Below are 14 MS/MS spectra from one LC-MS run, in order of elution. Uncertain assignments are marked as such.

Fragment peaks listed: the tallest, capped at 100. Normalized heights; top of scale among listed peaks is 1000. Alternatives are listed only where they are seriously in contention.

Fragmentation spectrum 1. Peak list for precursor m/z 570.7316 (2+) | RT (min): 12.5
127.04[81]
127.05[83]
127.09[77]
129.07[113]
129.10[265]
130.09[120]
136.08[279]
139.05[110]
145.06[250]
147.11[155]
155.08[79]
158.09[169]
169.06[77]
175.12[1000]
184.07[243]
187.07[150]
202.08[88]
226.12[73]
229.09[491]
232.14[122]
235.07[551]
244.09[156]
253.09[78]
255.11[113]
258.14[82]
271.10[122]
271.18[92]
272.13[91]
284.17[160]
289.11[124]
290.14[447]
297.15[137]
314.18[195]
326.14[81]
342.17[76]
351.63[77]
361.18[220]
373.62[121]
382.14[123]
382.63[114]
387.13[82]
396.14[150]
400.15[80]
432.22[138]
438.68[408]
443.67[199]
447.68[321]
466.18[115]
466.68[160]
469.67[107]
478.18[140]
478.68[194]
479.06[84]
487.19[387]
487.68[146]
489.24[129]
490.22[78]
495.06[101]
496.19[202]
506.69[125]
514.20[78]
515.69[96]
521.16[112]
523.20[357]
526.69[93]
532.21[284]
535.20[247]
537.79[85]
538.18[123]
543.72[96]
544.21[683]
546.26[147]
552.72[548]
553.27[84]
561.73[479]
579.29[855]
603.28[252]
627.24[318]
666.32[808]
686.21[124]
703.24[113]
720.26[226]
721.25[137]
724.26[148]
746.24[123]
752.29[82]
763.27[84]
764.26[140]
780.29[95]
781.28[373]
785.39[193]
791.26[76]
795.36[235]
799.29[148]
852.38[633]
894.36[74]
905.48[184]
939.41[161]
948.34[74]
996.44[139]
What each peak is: {"175.12": "y1 +R", "290.14": "y2 +D", "361.18": "y3 +A", "432.22": "y4 +A", "489.24": "y5 +G", "546.26": "y6 +G", "603.28": "y7 +G", "799.29": "y9 +GD(al)", "400.15": "y9(2+)", "229.09": "b3 +GGN", "342.17": "b4 +I", "538.18": "b6 +GD(al)", "780.29": "b10", "158.09": "y1-17", "272.13": "y2-18", "724.26": "y8-18", "781.28": "y9-18", "894.36": "y10-18", "447.68": "y10-18(2+)", "521.16": "b6-17", "763.27": "b10-17", "948.34": "b12-18", "314.18": "a4", "752.29": "a10", "561.73": "p-18(2+)"}
Possible sequences: {"GGNIGDGGGAADR with an aluminium ion in place of three protons (+23.958 Da); the site is not settled": "probable"}

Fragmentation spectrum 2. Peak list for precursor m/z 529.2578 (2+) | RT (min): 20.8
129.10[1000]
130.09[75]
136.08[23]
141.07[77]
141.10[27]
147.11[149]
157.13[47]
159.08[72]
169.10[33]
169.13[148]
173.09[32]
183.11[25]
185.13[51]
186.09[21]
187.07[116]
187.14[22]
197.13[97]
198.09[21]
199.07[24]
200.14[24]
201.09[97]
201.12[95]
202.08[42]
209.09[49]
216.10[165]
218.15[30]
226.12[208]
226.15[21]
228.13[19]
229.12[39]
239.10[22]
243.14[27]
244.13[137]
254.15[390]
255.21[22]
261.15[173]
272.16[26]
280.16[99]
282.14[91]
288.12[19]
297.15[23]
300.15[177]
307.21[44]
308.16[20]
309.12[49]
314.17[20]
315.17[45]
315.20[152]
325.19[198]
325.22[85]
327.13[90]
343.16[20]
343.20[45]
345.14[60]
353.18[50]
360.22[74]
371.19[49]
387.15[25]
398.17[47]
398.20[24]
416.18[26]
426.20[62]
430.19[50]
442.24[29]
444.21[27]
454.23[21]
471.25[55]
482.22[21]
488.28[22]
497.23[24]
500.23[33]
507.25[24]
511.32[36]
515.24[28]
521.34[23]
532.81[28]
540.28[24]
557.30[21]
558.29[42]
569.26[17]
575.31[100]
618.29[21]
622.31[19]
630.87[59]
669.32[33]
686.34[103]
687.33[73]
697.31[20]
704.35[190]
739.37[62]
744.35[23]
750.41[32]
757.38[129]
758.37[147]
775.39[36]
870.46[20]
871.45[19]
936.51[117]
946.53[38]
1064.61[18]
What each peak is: {"147.11": "y1 +K", "261.15": "y2 +N", "360.22": "y3 +V", "471.25": "y4 +Q(-nh3)", "558.29": "y5 +S", "687.33": "y6 +E", "758.37": "y7 +A", "871.45": "y8 +I", "187.07": "b2 +AD", "300.15": "b3 +I", "371.19": "b4 +A", "500.23": "b5 +E", "129.10": "y1-18", "130.09": "y1-17", "243.14": "y2-18", "244.13": "y2-17", "343.20": "y3-17", "454.23": "y4-17", "540.28": "y5-18", "669.32": "y6-18", "282.14": "b3-18", "353.18": "b4-18", "482.22": "b5-18", "569.26": "b6-18", "159.08": "a2", "272.16": "a3", "288.12": "AES internal", "314.17": "IAE internal"}
Possible sequences: {"ADIAESQ(-nh3)VNK": "likely", "ADIAESQVN(-nh3)K": "unlikely"}
Localization is not certain.

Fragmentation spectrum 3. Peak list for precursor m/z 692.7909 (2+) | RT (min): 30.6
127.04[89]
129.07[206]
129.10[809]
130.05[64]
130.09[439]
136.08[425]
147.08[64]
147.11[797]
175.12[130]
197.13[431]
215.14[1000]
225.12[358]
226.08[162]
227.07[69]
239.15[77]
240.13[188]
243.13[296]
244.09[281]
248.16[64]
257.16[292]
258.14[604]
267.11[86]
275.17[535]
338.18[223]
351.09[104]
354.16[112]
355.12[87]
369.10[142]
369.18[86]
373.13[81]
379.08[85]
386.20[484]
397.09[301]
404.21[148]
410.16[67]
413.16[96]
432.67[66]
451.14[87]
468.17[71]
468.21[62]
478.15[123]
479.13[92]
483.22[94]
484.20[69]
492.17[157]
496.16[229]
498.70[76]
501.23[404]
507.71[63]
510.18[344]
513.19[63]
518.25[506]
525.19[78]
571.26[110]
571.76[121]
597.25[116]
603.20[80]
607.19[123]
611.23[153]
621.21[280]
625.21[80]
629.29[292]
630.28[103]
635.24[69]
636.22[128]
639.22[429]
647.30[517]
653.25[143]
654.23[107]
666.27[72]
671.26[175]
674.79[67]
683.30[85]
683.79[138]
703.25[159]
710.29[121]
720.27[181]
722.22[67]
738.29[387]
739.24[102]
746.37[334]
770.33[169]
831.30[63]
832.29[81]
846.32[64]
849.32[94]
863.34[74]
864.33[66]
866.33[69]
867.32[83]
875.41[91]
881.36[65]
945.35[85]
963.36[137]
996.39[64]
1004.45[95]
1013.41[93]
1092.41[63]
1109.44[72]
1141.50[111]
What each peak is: {"147.11": "y1 +K", "275.17": "y2 +Q", "404.21": "y3 +E", "518.25": "y4 +N", "647.30": "y5 +E", "746.37": "y6 +V", "875.41": "y7 +E", "243.13": "b2 +EL", "510.18": "b4 +E(al)N", "639.22": "b5 +E", "738.29": "b6 +V", "867.32": "b7 +E", "129.10": "y1-18", "130.09": "y1-17", "257.16": "y2-18", "258.14": "y2-17", "386.20": "y3-18", "501.23": "y4-17", "629.29": "y5-18", "225.12": "b2-18", "492.17": "b4-18", "621.21": "b5-18", "720.27": "b6-18", "849.32": "b7-18", "963.36": "b8-18", "1092.41": "b9-18", "215.14": "a2", "611.23": "a5", "710.29": "a6", "683.79": "p-18(2+)", "226.08": "NE-18 internal", "244.09": "NE internal", "355.12": "ENE-18 internal", "373.13": "ENE internal", "379.08": "E(al)NE-18 internal", "397.09": "E(al)NE internal", "496.16": "E(al)NEV internal"}
Possible sequences: {"ELENEVENEQK and an aluminium ion in place of three protons (+23.958 Da), position not fixed by the fragments": "probable"}

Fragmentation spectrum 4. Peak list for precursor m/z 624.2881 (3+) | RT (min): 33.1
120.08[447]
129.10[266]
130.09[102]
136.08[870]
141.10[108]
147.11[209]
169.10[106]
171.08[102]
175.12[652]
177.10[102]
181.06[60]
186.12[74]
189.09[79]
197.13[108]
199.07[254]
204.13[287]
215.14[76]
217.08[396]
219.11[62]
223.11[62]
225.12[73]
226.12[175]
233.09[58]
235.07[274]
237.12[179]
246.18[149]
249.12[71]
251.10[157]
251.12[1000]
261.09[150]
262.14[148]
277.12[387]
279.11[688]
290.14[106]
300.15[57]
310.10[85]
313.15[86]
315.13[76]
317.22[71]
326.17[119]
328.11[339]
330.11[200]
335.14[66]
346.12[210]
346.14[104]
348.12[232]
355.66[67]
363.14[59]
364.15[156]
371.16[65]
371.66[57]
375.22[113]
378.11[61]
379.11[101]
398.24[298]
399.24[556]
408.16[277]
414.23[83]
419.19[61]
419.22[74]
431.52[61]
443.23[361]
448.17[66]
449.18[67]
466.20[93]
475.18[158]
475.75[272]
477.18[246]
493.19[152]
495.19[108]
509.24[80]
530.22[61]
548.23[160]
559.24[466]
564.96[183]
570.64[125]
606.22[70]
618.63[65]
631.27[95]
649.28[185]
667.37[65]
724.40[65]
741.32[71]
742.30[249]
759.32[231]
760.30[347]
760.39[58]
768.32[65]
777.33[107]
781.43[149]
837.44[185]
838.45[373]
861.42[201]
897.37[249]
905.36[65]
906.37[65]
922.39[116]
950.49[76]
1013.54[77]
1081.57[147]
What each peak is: no assignments
Possible sequences: no reliable match

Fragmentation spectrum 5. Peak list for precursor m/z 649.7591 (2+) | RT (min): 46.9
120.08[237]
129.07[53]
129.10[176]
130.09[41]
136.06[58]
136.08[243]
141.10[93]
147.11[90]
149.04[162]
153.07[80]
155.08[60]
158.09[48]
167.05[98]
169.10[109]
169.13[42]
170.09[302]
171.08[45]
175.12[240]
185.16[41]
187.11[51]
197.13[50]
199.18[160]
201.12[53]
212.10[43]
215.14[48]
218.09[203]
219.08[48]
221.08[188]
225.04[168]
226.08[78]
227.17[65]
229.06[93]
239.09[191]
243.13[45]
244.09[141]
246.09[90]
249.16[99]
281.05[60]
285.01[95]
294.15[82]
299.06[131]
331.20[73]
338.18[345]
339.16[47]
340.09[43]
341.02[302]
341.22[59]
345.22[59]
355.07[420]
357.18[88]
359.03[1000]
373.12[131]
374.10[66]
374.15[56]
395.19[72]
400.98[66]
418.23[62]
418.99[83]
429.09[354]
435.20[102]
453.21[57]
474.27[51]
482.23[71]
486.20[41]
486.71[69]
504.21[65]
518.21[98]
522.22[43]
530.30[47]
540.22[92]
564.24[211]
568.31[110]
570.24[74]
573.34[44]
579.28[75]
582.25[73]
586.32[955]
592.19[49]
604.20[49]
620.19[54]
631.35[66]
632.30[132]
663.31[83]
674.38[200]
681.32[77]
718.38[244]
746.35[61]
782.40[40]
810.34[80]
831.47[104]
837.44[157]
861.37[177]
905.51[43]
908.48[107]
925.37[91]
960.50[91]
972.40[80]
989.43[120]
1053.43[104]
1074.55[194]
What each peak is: no assignments
Possible sequences: no peptide assigned

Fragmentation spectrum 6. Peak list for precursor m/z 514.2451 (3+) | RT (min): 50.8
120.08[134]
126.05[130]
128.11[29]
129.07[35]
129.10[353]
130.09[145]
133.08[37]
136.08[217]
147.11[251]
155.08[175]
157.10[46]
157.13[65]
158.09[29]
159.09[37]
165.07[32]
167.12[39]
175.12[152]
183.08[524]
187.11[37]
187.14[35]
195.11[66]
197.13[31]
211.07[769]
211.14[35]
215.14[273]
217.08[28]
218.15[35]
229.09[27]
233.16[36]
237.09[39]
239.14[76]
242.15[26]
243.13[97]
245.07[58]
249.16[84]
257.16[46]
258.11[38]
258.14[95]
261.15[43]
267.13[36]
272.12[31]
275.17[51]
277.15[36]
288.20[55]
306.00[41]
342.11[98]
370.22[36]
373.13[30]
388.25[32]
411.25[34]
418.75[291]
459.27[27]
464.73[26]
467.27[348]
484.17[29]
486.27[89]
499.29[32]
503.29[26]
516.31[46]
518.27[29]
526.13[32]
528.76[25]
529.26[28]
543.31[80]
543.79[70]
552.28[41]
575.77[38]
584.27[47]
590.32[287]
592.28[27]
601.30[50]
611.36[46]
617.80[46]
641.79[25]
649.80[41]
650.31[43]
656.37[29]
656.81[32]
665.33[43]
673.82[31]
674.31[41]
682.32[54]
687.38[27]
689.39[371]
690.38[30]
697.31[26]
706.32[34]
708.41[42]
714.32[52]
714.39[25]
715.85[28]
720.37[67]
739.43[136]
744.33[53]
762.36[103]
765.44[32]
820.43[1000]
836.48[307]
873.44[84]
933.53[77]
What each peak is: {"147.11": "y1 +K", "275.17": "y2 +Q", "388.25": "y3 +L", "516.31": "y4 +Q", "720.37": "y6 +GM(ox)", "592.28": "y10(2+)", "649.80": "y11(2+) +D", "714.32": "y12(2+) +E", "243.13": "b2 +IE", "129.10": "y1-18", "130.09": "y1-17", "257.16": "y2-18", "258.14": "y2-17", "499.29": "y4-17", "656.37": "y6-64", "617.80": "y11-64(2+)", "682.32": "y12-64(2+)", "215.14": "a2", "650.31": "y11(2+) iso1"}
Possible sequences: {"IEDEQALGM(ox)QLQK with a sodium ion in place of a proton (+21.982 Da); the site is not settled": "possible"}

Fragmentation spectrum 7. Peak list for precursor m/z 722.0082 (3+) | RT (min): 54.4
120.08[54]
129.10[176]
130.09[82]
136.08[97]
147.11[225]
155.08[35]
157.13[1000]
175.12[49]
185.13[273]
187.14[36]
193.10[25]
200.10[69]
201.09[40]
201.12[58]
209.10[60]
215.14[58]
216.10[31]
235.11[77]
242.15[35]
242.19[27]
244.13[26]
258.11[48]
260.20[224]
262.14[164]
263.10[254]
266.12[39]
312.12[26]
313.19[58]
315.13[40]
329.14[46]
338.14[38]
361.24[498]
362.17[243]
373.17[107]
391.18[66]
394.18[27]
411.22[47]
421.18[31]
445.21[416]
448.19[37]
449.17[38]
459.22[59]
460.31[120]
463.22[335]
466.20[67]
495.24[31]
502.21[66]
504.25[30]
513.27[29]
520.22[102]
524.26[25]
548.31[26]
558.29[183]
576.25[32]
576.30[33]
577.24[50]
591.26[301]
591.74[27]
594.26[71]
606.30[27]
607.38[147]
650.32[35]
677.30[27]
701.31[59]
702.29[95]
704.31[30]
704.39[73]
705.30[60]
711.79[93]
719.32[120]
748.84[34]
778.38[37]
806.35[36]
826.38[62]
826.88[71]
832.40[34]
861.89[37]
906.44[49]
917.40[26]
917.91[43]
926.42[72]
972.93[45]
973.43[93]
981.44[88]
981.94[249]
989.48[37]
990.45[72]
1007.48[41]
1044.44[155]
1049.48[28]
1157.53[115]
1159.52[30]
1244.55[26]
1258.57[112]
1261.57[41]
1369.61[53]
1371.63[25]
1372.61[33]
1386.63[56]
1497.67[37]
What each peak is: {"147.11": "y1 +K", "262.14": "y2 +D", "391.18": "y3 +E", "520.22": "y4 +E", "591.26": "y5 +A", "719.32": "y6 +Q", "832.40": "y7 +L", "1044.44": "y9 +D(-h2o)D", "1157.53": "y10 +L", "1258.57": "y11 +T", "1386.63": "y12 +Q", "826.38": "y14(2+) +HQ", "861.89": "y15(2+) +A", "926.42": "y16(2+) +E", "990.45": "y17(2+) +Q", "185.13": "b2 +AL", "313.19": "b3 +Q", "513.27": "b5 +EA", "650.32": "b6 +H", "778.38": "b7 +Q", "906.44": "b8 +Q", "1007.48": "b9 +T", "504.25": "b9(2+)", "129.10": "y1-18", "130.09": "y1-17", "244.13": "y2-18", "373.17": "y3-18", "502.21": "y4-18", "701.31": "y6-18", "702.29": "y6-17", "1369.61": "y12-17", "1497.67": "y13-17", "748.84": "y13-18(2+)", "917.40": "y16-18(2+)", "917.91": "y16-17(2+)", "981.44": "y17-18(2+)", "981.94": "y17-17(2+)", "445.21": "b8-17(2+)", "989.48": "b9-18", "495.24": "b9-18(2+)", "157.13": "a2", "187.14": "TL-28 internal", "200.10": "QA internal", "201.09": "EA internal", "209.10": "AH internal", "215.14": "TL internal", "242.15": "LQ internal", "258.11": "QE internal", "266.12": "HQ internal", "329.14": "QEA internal", "338.14": "EAH internal", "466.20": "QEAH internal", "826.88": "y14(2+) iso1"}
Possible sequences: {"ALQEAHQQTLD(-h2o)DLQAEEDK": "possible", "ALQEAHQQTLDD(-h2o)LQAEEDK": "possible"}
Localization is not certain.

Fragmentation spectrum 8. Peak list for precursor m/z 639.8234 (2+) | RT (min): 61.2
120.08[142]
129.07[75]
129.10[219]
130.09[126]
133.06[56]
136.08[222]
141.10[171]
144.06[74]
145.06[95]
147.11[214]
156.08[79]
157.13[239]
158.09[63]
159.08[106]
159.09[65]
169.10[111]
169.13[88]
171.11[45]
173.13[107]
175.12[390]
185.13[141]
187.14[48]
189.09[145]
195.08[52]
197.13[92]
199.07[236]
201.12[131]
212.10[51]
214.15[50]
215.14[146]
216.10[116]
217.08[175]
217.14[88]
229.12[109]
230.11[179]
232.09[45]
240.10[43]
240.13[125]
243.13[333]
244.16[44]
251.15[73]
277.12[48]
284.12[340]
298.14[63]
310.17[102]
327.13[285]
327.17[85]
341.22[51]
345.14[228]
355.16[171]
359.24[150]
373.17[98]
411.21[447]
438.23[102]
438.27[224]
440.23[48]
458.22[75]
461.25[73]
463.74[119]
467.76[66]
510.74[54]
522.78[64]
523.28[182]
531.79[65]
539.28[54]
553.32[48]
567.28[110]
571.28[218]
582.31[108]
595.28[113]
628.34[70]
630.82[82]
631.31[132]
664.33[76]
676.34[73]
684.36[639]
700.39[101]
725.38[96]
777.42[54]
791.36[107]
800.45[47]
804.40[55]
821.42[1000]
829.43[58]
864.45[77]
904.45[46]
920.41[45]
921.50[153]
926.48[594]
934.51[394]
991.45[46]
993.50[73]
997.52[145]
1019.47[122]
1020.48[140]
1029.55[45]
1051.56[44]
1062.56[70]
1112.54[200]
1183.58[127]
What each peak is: {"175.12": "y1 +R", "359.24": "y3 +AL", "571.28": "y5 +DD(-h2o)", "684.36": "y6 +L", "821.42": "y7 +H", "411.21": "y7(2+)", "934.51": "y8 +L", "467.76": "y8(2+)", "1062.56": "y9 +Q", "531.79": "y9(2+)", "582.31": "y10(2+) +T", "217.08": "b2 +DT", "345.14": "b3 +Q", "458.22": "b4 +L", "595.28": "b5 +H", "920.41": "b8 +LDD(-h2o)", "991.45": "b9 +A", "158.09": "y1-17", "804.40": "y7-17", "522.78": "y9-18(2+)", "523.28": "y9-17(2+)", "199.07": "b2-18", "327.13": "b3-18", "189.09": "a2", "567.28": "a5", "630.82": "p-18(2+)", "631.31": "p-17(2+)"}
Possible sequences: {"DTQLHLDD(-h2o)ALR": "possible", "DTQLHLD(-h2o)DALR": "possible"}
Localization is not certain.

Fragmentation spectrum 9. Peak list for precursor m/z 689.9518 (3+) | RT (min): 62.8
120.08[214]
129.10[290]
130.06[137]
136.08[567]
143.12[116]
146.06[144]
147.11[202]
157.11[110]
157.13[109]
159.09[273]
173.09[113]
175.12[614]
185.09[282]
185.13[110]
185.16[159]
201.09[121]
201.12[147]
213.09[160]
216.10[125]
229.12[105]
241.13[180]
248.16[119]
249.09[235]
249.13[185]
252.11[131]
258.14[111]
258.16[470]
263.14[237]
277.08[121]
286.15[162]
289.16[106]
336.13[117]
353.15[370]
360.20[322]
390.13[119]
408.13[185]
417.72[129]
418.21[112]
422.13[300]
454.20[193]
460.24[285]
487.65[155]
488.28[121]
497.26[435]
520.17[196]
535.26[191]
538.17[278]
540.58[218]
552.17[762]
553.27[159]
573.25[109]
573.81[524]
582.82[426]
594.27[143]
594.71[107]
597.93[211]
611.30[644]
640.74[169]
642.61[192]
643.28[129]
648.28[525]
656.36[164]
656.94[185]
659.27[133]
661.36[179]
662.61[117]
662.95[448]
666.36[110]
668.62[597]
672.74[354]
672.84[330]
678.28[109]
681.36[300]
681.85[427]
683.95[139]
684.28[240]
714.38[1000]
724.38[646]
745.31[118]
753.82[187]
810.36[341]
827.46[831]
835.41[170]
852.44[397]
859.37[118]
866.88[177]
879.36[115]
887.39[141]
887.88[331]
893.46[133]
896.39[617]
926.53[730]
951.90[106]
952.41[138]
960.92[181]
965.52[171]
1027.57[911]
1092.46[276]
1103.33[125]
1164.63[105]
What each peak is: {"175.12": "y1 +R", "289.16": "y2 +N", "360.20": "y3 +A", "497.26": "y4 +H", "249.13": "y4(2+)", "611.30": "y5 +N", "724.38": "y6 +L", "852.44": "y7 +Q", "965.52": "y8 +I", "753.82": "y12(2+)", "810.36": "y13(2+) +L", "896.39": "y15(2+) +GD", "597.93": "y15(3+)", "960.92": "y16(2+) +E", "277.08": "b2 +M(ox)E", "1103.33": "b9", "157.11": "y1-18", "594.27": "y5-17", "835.41": "y7-17", "418.21": "y7-17(2+)", "745.31": "y12-17(2+)", "859.37": "y14-17(2+)", "887.39": "y15-18(2+)", "887.88": "y15-17(2+)", "951.90": "y16-18(2+)", "213.09": "b2-64", "249.09": "a2", "668.62": "p-64(3+)", "683.95": "p-18(3+)", "684.28": "p-17(3+)", "952.41": "y16-18(2+) iso1"}
Possible sequences: {"M(ox)EGDLNEMEIQLNHANR, carrying a calcium ion in place of two protons (+37.947 Da) at an undetermined site": "probable"}

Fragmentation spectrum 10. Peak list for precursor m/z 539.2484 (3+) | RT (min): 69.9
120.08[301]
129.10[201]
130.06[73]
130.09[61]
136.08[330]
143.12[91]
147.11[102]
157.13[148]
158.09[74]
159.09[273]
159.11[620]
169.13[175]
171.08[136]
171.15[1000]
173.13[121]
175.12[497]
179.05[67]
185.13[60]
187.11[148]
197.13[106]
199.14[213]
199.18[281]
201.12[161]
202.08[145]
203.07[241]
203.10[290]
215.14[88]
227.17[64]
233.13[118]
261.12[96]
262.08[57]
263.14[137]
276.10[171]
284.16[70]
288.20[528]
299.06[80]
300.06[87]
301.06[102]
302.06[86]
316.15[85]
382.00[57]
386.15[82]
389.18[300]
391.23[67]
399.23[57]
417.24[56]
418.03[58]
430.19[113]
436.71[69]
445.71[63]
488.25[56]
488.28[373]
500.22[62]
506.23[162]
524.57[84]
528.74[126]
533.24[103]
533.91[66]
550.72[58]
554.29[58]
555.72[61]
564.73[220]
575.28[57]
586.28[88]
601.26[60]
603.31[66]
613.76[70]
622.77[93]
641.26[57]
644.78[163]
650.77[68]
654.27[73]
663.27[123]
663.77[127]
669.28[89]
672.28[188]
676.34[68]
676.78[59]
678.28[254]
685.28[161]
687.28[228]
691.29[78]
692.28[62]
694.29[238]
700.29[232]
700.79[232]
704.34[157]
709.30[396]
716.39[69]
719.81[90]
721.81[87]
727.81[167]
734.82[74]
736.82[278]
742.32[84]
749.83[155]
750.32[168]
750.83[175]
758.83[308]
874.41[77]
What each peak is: {"175.12": "y1 +R", "288.20": "y2 +I", "417.24": "y3 +E", "488.28": "y4 +A", "641.26": "y5 +D(k)", "601.26": "y10(2+)", "644.78": "y11(2+) +S", "430.19": "y11(3+)", "709.30": "y12(2+) +E", "758.83": "y13(2+) +V", "506.23": "y13(3+)", "199.14": "b2 +VV", "158.09": "y1-17", "399.23": "y3-18", "700.29": "y12-18(2+)", "700.79": "y12-17(2+)", "749.83": "y13-18(2+)", "750.32": "y13-17(2+)", "171.15": "a2", "533.24": "p-18(3+)", "316.15": "VES internal", "750.83": "y13-17(2+) iso1"}
Possible sequences: {"VVESMQSTLDAEIR with a potassium ion in place of a proton (+37.956 Da); the site is not settled": "probable"}

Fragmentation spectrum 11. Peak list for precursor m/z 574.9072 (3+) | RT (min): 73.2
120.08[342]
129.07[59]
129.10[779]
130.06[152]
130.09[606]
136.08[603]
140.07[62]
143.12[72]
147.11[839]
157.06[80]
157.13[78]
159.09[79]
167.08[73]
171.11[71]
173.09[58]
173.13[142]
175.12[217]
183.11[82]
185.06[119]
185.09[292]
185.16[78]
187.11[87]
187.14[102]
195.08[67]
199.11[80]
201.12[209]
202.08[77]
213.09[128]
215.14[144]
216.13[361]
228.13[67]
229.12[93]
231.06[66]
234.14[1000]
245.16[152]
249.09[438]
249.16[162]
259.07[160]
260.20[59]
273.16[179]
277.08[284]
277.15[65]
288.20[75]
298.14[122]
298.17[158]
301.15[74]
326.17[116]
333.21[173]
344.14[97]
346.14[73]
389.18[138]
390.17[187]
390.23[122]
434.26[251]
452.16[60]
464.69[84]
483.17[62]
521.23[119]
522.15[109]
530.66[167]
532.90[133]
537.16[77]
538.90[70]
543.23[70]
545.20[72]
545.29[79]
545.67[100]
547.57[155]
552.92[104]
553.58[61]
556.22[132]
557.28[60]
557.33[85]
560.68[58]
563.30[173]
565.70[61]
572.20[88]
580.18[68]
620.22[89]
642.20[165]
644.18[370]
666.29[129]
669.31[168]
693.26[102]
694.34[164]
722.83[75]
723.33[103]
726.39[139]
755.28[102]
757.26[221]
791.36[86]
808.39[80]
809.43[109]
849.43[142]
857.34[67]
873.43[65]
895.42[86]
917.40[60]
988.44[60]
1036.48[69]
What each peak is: {"147.11": "y1 +K", "234.14": "y2 +S", "333.21": "y3 +V", "434.26": "y4 +T", "563.30": "y5 +E", "694.34": "y6 +M", "808.39": "y7 +N", "895.42": "y8 +S", "277.08": "b2 +M(ox)E", "390.17": "b3 +I", "644.18": "b5 +DD(al)", "757.26": "b6 +L", "129.10": "y1-18", "130.09": "y1-17", "216.13": "y2-18", "545.29": "y5-18", "791.36": "y7-17", "213.09": "b2-64", "259.07": "b2-18", "326.17": "b3-64", "580.18": "b5-64", "693.26": "b6-64", "249.09": "a2"}
Possible sequences: {"M(ox)EIDDLASNMETVSK + an aluminium ion in place of three protons (+23.958 Da) (site open)": "probable"}

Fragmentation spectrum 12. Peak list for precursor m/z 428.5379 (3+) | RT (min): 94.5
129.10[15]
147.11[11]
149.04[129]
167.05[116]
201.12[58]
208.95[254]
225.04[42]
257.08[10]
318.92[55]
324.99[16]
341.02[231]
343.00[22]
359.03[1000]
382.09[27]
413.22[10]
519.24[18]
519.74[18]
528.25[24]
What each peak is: {"147.11": "y1 +K", "528.25": "y9(2+)", "382.09": "b3 +DID(ca)", "129.10": "y1-18", "519.24": "y9-18(2+)", "519.74": "y9-17(2+)", "201.12": "a2"}
Possible sequences: {"DIDDLELTLAK with a calcium ion in place of two protons (+37.947 Da) (unlocalised)": "unlikely"}

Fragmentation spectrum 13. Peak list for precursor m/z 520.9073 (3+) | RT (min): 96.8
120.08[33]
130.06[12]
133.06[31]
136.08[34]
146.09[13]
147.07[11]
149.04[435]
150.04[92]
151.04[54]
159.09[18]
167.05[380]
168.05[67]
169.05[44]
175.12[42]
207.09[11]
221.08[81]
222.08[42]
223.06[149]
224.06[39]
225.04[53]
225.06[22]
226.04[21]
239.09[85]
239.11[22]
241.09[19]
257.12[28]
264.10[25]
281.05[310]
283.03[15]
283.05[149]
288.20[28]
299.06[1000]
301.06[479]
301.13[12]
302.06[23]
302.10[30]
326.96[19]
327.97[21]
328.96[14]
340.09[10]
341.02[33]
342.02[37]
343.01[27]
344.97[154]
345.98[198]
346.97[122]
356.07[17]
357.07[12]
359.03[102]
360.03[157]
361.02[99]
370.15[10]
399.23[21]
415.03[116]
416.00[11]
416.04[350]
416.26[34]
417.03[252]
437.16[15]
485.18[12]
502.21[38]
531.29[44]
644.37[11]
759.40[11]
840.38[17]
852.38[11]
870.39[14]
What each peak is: {"175.12": "y1 +R", "288.20": "y2 +L", "416.26": "y3 +Q", "531.29": "y4 +D", "644.37": "y5 +L", "870.39": "y7 +SD(al)", "399.23": "y3-17", "852.38": "y7-18", "136.08": "immonium Y"}
Possible sequences: {"IGEDYISDLDQLR with an aluminium ion in place of three protons (+23.958 Da) (unlocalised)": "possible"}

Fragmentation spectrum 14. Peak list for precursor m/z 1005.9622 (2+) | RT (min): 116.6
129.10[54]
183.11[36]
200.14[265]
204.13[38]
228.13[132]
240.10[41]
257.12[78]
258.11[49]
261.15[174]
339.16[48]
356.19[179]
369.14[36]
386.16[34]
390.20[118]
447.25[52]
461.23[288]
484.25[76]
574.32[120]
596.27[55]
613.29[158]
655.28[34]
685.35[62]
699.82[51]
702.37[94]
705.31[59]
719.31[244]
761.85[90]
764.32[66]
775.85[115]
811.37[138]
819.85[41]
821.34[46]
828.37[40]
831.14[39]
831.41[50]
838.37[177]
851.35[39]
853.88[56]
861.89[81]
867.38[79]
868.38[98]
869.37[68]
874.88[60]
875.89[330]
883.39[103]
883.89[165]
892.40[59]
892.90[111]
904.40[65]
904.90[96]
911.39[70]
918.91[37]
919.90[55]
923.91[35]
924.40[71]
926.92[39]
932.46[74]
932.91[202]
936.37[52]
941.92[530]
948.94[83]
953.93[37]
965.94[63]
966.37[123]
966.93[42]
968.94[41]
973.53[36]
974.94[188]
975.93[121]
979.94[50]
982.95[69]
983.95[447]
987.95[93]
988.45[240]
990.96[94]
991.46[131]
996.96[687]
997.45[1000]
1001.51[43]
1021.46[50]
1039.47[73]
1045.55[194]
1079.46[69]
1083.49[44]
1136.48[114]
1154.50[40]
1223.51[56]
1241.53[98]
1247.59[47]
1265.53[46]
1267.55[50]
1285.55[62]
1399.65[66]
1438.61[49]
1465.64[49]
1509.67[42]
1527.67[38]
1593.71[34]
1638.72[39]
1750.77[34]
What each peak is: no assignments
Possible sequences: no confident match

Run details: The material is from Mus musculus. Recorded for this sample: strain: C57BL/6J; material: quadriceps muscle; extract: multiplexed kinase inhibitor bead enrichment. The peptides come from proteins digested with trypsin. Acquired on Q Exactive HF with HCD.